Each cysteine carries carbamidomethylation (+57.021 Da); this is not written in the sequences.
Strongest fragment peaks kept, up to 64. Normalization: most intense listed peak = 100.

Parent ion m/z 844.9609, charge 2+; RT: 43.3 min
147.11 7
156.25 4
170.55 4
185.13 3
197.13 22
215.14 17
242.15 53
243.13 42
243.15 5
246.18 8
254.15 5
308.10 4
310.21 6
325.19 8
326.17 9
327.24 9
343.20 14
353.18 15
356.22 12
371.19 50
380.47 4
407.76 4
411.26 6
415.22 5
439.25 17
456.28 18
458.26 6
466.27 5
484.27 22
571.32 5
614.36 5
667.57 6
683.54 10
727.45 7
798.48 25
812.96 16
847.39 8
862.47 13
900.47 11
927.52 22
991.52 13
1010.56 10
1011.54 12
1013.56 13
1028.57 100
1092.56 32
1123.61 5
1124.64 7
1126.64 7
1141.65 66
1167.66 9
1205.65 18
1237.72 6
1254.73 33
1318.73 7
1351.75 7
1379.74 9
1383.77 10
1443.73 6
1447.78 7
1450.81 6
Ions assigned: 147.11 y1 +K; 246.18 y2 +V; 862.47 y7; 991.52 y8 +E; 1092.56 y9 +T; 1205.65 y10 +I; 1318.73 y11 +L; 1447.78 y12 +E; 242.15 b3 +GAL; 371.19 b4 +E; 484.27 b5 +L; 1167.66 b11; 1443.73 b13 +M[Oxidation]E; 458.26 y4-CH4SO; 614.36 y5-CH4SO; 727.45 y6-CH4SO; 798.48 y7-CH4SO; 927.52 y8-CH4SO; 1028.57 y9-CH4SO; 1141.65 y10-CH4SO; 1254.73 y11-CH4SO; 1383.77 y12-CH4SO; 353.18 b4-H2O; 466.27 b5-H2O; 1379.74 b13-CH4SO; 343.20 a4; 456.28 a5; 812.96 precursor-CH4SO²⁺; 356.22 internal-LEL; 415.22 internal-ITEA
Match: GALELITEALRM[Oxidation]EVK - 99%
Monoisotopic mass: 1687.9179 Da
Precursor mass error: -6.3 ppm
Observed mass: 1687.907 Da
Order not fixed by the main ion series: G1-L3, A9-R11, M12-E13

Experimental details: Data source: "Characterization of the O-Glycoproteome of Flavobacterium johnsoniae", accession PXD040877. The biological material was derived from Flavobacterium johnsoniae UW101. Conditions of this sample: strain: UW101; material: soluble fraction; extract: SDS-PAGE gel bands, trypsin digest. The proteins underwent trypsin digestion. For these measurements the instrument was Orbitrap Fusion Lumos.